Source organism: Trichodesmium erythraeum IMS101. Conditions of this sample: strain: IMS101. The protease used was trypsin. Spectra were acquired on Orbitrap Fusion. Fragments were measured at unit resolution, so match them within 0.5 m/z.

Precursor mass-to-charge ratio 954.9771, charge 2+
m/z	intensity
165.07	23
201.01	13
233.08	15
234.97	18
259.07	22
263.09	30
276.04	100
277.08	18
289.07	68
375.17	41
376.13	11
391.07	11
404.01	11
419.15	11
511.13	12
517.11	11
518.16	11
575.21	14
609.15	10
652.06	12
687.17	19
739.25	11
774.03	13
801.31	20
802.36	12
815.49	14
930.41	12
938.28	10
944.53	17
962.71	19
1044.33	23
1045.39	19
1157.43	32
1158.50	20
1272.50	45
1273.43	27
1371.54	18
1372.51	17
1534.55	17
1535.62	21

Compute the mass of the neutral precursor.
Multiplying (m/z − 1.00728) by 2 gives a neutral mass of 1907.940 Da.

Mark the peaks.
289.07 (y2), 404.01 (y3), 517.11 (y4), 687.17 (y6), 801.31 (y7), 930.41 (y8), 1044.33 (y9), 1157.43 (y10), 1272.50 (y11), 1371.54 (y12), 1534.55 (y13), 276.04 (b2), 375.17 (b3), 259.07 (b2-NH3), 609.15 (a5), 376.13 (b3 isotope), 802.36 (y7 isotope), 1045.39 (y9 isotope), 1158.50 (y10 isotope), 1273.43 (y11 isotope), 1372.51 (y12 isotope)

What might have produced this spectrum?
FQVYVDLNENGILDNR
Assignment confidence: 99%

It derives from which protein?
Cna B-type (Tery_3498, Q10YT6), residues 1097 to 1112.

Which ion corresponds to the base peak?
The ion b2 accounts for m/z 276.04: the first 2 residues (FQ), charge 1+.

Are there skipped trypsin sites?
The peptide contains none.

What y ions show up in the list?
y2, y3, y4, y6, y7, y8, y9, y10, y11, y12 and y13.